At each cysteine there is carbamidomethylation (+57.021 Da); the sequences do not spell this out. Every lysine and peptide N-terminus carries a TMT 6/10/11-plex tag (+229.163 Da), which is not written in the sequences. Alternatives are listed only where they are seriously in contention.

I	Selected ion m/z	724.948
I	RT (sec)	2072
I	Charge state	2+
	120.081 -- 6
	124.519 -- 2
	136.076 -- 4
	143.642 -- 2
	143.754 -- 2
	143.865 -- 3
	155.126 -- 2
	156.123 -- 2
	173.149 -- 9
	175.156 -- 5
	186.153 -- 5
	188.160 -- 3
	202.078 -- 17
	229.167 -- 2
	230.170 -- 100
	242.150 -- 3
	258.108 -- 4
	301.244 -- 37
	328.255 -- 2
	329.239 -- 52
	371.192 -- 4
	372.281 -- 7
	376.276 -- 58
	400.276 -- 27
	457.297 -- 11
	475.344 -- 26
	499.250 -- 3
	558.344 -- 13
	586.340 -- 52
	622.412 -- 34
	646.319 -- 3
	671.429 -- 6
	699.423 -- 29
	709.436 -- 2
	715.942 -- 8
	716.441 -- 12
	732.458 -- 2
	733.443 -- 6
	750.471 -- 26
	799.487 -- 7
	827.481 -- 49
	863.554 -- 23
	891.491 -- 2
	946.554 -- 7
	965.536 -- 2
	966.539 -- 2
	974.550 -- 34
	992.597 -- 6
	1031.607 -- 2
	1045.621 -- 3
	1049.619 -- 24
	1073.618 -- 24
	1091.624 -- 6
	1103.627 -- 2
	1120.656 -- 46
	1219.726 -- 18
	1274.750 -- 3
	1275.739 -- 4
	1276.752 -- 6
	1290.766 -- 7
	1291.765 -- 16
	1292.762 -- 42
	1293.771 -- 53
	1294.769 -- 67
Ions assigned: y1+ (376.276) | y2+ (475.344) | y3+ (622.412) | y4+ (750.471) | y5+ (863.554) | y6+ (992.597) | y7+ (1049.619) | y8+ (1120.656) | b1+ (329.239) | b2+ (400.276) | b3+ (457.297) | b4+ (586.340) | b5+ (699.423) | b6+ (827.481) | b7+ (974.550) | b8+ (1073.618) | y4-H2O+ (732.458) | y4-NH3+ (733.443) | y7-H2O+ (1031.607) | y8-NH3+ (1103.627) | a1+ (301.244) | a2+ (372.281) | a4+ (558.344) | a5+ (671.429) | a6+ (799.487) | a7+ (946.554) | a8+ (1045.621) | prec-H2O++ (715.942) | prec-NH3++ (716.441) | int LQ (242.150) | int AGE (258.108) | int ELQ (371.192) | imm(F) (120.081) | tag ion (230.170)
Candidate sequences:
* VAGELQFVK (prob. 0.99)
Theoretical neutral mass: 1447.8804 Da
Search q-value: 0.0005
Neutral mass: 1447.881 Da
Residues the ladder does not order: none

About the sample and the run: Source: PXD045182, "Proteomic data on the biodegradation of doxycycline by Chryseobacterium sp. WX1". The sample was sourced from Chryseobacterium sp. P567. Cells lysed in 8 M urea/1% SDS with sonication, BCA quantified, reduced, alkylated, digested; peptides TMT-labelled, pooled, fractionated by high-pH C18 UPLC; fractions analysed on Orbitrap Exploris 480. Sample details: strain: WX1; material: cells; time: 24 h; medium: doxycycline degradation medium. The sample was digested using trypsin. The spectra come from Orbitrap Exploris 480, and fragmentation was by HCD.